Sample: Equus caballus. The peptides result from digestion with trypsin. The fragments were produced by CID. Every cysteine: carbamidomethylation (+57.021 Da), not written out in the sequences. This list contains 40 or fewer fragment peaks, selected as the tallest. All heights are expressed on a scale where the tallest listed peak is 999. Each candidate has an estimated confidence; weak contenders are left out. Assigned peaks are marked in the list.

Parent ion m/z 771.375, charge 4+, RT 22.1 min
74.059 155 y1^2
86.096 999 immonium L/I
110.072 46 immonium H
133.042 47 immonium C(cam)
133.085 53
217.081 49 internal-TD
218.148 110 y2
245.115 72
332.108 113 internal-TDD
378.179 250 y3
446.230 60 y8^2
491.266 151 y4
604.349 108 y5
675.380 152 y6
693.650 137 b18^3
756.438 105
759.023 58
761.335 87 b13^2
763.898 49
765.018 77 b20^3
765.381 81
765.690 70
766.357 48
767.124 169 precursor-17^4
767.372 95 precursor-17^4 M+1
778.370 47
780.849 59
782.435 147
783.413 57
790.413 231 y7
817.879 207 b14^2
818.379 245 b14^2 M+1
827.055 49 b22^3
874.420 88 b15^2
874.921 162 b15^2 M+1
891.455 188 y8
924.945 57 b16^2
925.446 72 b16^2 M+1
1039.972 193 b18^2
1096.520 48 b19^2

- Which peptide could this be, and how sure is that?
  LQDKNHCHVACSALLTDDLTDAIICAK
Reliability: 99%

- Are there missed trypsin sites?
  Count: 1. Location: after K4.

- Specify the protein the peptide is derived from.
  Lysozyme D1 (LOC100055156, F7DXW1), residues 92 to 118.

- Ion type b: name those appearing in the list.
  b13, b14, b15, b16, b18, b19, b20 and b22.